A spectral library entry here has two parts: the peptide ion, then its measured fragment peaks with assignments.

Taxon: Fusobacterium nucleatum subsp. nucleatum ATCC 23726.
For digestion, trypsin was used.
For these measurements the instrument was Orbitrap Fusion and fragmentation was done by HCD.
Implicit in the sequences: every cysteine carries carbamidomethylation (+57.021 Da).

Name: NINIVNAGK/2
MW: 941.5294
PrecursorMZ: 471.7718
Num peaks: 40
102.06 54
110.07 260
120.08 151
129.10 768 y1-H2O
130.09 195 y1-NH3
131.08 52
136.08 119
138.09 53
141.10 119
147.11 283 y1
155.12 229
175.12 123
183.11 733
186.12 86 y2-H2O
200.14 999 a2
201.12 164
204.13 140 y2
211.11 71 b2-NH3
214.12 56 internal VN
228.13 334 b2
234.15 71
240.13 81
244.17 172
258.15 107 y3-NH3
275.17 176 y3
283.14 64
285.14 62
294.18 97
301.13 58
327.20 94 internal NIV
342.18 63 b3
372.19 101 y4-NH3
389.22 277 y4
455.26 75 b4
488.28 231 y5
498.27 52
505.30 60
601.37 69 y6
715.41 151 y7
838.48 56
Match confidence: almost certain, 99%

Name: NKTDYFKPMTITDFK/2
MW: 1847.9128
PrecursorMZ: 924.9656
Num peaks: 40
149.18 90
184.11 155
198.12 103
209.09 421
215.14 90 internal TI
217.08 100 internal TD
225.13 92 b2-H2O
226.12 347 b2-NH3
229.10 85 internal PM
243.15 366 b2
276.17 205 y2-H2O
294.18 685 y2
312.14 138 internal PMT-H2O
330.15 184 internal PMT
344.19 153 b3
380.15 254 internal TDY
409.21 157 y3
425.22 78
443.23 103 internal PMTI
459.22 175 b4
472.25 109
510.26 351 y4
527.22 89 internal TDYF
586.30 113
622.28 116 b5
623.34 97 y5
641.30 96
659.31 234 internal PMTITD
724.39 157 y6
769.36 158 b6
787.41 104
866.51 92
897.45 126 b7
934.47 207 y8-H2O
952.48 999 y8
1078.63 89
1080.58 235 y9
1227.64 140 y10
1390.71 92 y11
1606.78 103 y13
Match confidence: almost certain, 99%

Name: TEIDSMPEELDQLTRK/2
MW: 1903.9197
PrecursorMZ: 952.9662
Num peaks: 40
173.45 146
175.12 116
201.12 53 internal ID-CO
203.10 174 a2
215.14 58 internal LT
229.12 81 internal ID
231.10 399 b2
233.17 199
261.16 99
273.12 70
289.16 100
298.14 61 internal IDS-H2O
316.15 102 internal IDS
415.15 53
475.23 175
546.24 55 b5
584.26 54 internal PEELD
604.27 61
614.83 135 y10 2+
645.41 229 y5
760.36 197
760.43 71 y6
831.40 247
873.52 102 y7
994.46 385
1002.56 80 y8
1064.50 55
1100.56 179
1107.54 263
1131.60 59 y9
1211.63 74 y10-NH3
1228.66 999 y10
1270.61 169
1359.70 80 y11
1371.66 78
1446.73 83 y12
1542.72 56
1543.73 69
1561.76 76 y13
1643.77 51
Match confidence: almost certain, 99%

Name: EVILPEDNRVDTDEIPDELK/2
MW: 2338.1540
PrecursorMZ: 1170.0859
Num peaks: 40
173.46 137
175.12 85
201.12 288 a2
211.11 79 b2-H2O
213.09 212 internal PD
229.12 719 b2
260.20 221 y2
324.19 122 b3-H2O
342.13 592 internal PED
342.20 463 b3
371.23 169 y3-H2O
389.24 141 y3
427.22 83
455.22 256 internal LPED
470.30 75
583.31 100 b10 2+
601.32 999 y5
714.41 98 y6
784.51 81
830.37 76
847.46 119
905.52 177
906.02 454
942.95 142 y16 2+
1021.51 129
1027.59 80
1042.45 101
1155.53 75
1212.67 93
1213.67 96
1280.65 154 b11
1284.58 209
1397.66 80
1455.76 99
1496.71 215 b13
1610.83 73
1625.76 344 b14
1710.86 110 a15
1738.85 213 b15
1884.89 183 y16
Match confidence: almost certain, 99%

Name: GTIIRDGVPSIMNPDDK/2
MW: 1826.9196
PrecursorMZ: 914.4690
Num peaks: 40
147.11 226 y1
167.09 64
173.45 100
204.13 131
228.13 115
244.13 72 y2-H2O
254.15 106 b3-H2O
262.14 550 y2
315.13 66
328.11 265 internal PDD
357.25 104
377.17 130 y3
456.21 200 y4-H2O
474.22 999 y4
488.31 78
525.23 67
542.26 96
543.25 109
571.24 84 y5-NH3
588.26 194 y5
638.32 61
655.34 86
656.37 105 b6
713.40 70 b7
719.30 109 y6
784.47 368 a8
812.46 537 b8
978.54 108 b10-H2O
996.55 215 b10
999.45 63 y9-NH3
1016.47 190 y9
1081.64 343 a11
1109.63 248 b11
1212.68 313 a12
1240.67 301 b12
1257.70 87
1326.72 286 a13
1354.72 677 b13
1566.80 153 b15
1681.82 79 b16
Match confidence: almost certain, 99%

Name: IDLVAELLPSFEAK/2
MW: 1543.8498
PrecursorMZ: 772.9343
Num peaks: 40
136.08 520
147.11 97 y1
161.09 94
173.45 293
175.12 148
185.17 133 internal LV-CO
187.14 108
201.09 123 internal AE
201.12 232 a2
211.14 98 internal LP
213.16 93 internal LV
215.14 138
218.15 89 y2
225.20 282
229.12 584 b2
253.19 133
300.16 170 internal VAE
314.15 106
314.17 210 internal AEL
322.21 96
328.19 149 internal DLV
342.20 429 b3
399.22 115 internal DLVA
413.24 103 internal LVAE
461.20 291 internal PSFE
494.26 105 y4
532.24 141 internal PSFEA
593.34 117
678.35 999 y6
791.43 206 y7
806.42 137
904.52 144 y8
950.50 157
992.52 158
1033.56 95 y9
1087.55 126
1104.59 269 y10
1107.55 110
1234.62 87
1293.64 204
Match confidence: almost certain, 99%